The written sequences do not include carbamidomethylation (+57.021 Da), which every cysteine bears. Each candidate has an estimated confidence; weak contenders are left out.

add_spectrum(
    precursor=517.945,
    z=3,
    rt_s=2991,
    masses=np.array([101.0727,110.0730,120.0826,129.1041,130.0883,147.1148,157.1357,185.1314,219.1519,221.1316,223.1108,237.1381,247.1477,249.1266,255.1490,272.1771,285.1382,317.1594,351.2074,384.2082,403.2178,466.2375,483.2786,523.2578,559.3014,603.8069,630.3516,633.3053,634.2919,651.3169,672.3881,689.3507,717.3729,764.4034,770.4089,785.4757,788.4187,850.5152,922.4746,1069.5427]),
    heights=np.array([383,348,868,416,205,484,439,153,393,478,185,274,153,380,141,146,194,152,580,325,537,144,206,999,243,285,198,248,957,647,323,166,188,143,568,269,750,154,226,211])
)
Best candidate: VFVHFSAIQGDGFK, probability 99%
Modifications: none
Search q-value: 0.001
Neutral mass: 1550.813 Da
Peak identities: y_1 +K at 147.1148, y_3 +GF at 351.2074, y_4 +D at 466.2375, y_5 +G at 523.2578, y_6 +Q at 651.3169, y_7 +I at 764.4034, y_9 +SA at 922.4746, y_10 +F at 1069.5427, y_11++ +H at 603.8069, b_2 +VF at 247.1477, b_4 +VH at 483.2786, b_5 +F at 630.3516, b_7 +SA at 788.4187, y_1-H2O at 129.1041, y_1-NH3 at 130.0883, y_6-H2O at 633.3053, y_6-NH3 at 634.2919, y_6-H2O++ at 317.1594, b_7-H2O at 770.4089, a_2 at 219.1519, internal-AI-CO at 157.1357, internal-AI at 185.1314, internal-VH at 237.1381, internal-HF at 285.1382, internal-FVH at 384.2082, Imm-Q at 101.0727, Imm-H at 110.0730, Imm-F at 120.0826

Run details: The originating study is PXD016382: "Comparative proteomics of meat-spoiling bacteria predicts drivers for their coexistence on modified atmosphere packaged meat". Recorded for this sample: material: bacterial cells; medium: meat simulation medium; time: exponential growth phase. enzyme=trypsin. Mass spectrometer: Q Exactive HF-X. Fragmentation method: HCD.